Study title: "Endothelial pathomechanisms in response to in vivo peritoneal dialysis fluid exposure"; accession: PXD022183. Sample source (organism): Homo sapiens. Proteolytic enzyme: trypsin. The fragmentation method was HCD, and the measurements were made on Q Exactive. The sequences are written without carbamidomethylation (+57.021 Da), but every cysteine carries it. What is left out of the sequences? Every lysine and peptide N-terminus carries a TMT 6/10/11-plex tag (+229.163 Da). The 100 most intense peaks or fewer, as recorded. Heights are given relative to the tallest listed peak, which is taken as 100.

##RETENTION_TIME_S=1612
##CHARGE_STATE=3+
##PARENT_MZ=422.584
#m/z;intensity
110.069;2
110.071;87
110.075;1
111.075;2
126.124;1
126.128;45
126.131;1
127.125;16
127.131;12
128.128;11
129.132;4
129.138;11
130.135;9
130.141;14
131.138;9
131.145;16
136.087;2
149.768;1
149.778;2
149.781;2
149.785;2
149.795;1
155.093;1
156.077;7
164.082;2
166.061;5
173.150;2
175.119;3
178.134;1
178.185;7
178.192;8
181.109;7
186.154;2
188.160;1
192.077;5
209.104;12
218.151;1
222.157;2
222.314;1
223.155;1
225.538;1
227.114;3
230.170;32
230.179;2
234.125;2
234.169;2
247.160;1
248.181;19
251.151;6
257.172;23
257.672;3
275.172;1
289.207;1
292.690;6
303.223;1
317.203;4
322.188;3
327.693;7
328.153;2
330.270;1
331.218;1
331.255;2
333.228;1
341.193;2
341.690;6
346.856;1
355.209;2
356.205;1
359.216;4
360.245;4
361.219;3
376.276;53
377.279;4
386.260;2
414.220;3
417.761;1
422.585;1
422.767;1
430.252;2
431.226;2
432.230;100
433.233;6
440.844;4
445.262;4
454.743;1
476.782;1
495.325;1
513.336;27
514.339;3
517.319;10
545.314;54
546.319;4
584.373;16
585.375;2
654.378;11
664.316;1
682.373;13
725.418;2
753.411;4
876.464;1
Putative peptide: SDLHAHK
Confidence: 0.99
Close rivals: none
Mods: only the fixed ones
Chemical formula: C50[13C]8H94N14[15N]2O15
Order taken from the database: none
Identified fragments: b2 432.230; immonium H 110.071; b3 545.314; y1 376.276; tag reporter 126.128; intact tag 230.170; y2 513.336; y2++ 257.172; y3 584.373; tag reporter 127.125; tag reporter 131.145; tag reporter 130.141; b4 682.373; int HA 209.104; tag reporter 127.131; a4 654.378; tag reporter 129.138; tag reporter 128.128; a3 517.319; tag reporter 131.138; tag reporter 130.135; int HA-CO 181.109; b4++ 341.690; b2 isotope 433.233; int LH 251.151; y3++ 292.690; b5 753.411; b3 isotope 546.319; tag reporter 129.132; b1 317.203; y1 isotope 377.279; int LHA 322.188; y2 isotope 514.339; y4++ 361.219; y2++ isotope 257.672; b2-H2O 414.220; y3 isotope 585.375; immonium H isotope 111.075; a5 725.418; int LH-CO 223.155; tag reporter 126.131; y2-H2O 495.325; y5++ 417.761; p+++ 422.585; tag reporter 126.124; a1 289.207